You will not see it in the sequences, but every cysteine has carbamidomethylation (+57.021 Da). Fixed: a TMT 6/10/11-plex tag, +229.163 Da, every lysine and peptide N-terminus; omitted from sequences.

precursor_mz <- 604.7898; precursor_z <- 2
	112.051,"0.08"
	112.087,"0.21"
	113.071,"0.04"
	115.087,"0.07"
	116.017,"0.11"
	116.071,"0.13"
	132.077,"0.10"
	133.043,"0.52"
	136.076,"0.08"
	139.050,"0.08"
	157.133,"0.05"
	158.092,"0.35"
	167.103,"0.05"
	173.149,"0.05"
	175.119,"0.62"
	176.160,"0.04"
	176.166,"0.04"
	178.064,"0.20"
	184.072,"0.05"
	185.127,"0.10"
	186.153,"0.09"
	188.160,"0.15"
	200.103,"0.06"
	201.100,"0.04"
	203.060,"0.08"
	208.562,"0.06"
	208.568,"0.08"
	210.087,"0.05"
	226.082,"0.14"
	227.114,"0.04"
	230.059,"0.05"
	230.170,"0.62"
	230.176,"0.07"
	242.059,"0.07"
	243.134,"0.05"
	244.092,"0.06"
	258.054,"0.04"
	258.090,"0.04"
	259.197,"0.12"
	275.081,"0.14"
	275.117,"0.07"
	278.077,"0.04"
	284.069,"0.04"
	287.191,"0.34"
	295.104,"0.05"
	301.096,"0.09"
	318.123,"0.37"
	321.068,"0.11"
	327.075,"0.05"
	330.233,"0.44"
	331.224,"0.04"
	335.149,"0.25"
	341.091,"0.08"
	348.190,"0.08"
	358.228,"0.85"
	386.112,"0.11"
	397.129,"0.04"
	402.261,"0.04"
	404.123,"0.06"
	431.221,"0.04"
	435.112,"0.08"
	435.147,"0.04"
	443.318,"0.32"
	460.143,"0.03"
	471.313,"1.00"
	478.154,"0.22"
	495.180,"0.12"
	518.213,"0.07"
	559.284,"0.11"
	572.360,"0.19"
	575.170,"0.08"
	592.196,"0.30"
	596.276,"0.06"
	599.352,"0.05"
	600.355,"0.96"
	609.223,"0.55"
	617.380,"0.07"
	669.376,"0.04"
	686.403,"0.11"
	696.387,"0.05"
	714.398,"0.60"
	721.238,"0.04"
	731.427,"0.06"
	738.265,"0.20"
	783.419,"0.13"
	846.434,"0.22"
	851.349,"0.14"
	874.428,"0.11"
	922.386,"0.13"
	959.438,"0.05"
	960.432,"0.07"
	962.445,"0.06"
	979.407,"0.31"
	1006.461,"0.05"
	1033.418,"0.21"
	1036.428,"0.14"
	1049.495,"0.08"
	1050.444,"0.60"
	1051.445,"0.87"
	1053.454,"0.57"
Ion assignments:
- 112.087: immonium R-NH3
- 133.043: immonium C(cam)
- 157.133: internal AI-CO
- 158.092: y1-NH3
- 175.119: y1
- 185.127: internal AI
- 226.082: internal EN-H2O
- 230.170: tag ion
- 243.134: internal IE
- 244.092: internal EN
- 259.197: a1
- 275.081: internal NC
- 287.191: b1
- 318.123: y2-NH3
- 321.068: internal CC
- 330.233: a2
- 335.149: y2
- 358.228: b2
- 386.112: internal ENC-H2O
- 404.123: internal ENC
- 435.112: internal NCC
- 443.318: a3
- 471.313: b3
- 478.154: y3-NH3
- 495.180: y3
- 572.360: a4
- 592.196: y4-NH3
- 596.276: precursor-NH3++
- 600.355: b4
- 609.223: y4
- 686.403: a5
- 696.387: b5-H2O
- 714.398: b5
- 721.238: y5-NH3
- 738.265: y5
- 846.434: a6
- 851.349: y6
- 874.428: b6
- 922.386: y7
Rank 1: GAIENCCR
Estimated confidence: 0.99
Mods: only the fixed ones; Error: +0.8 ppm; Cleavages seen: 7 of 7; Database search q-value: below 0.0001; From protein: Insulin-like growth factor 2 mRNA-binding protein 1 (IGF2BP1, Q9NZI8); Position in protein: 331-338; Protein's organism: Homo sapiens; Order not shown by the fragments: none

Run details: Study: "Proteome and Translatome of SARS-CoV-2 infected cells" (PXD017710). Species sampled: Homo sapiens. Experimental condition: run type: fraction series; material: cells; fraction: 2. The proteins were cleaved with trypsin. The measurements used Q Exactive HF as the mass spectrometer and HCD for fragmentation.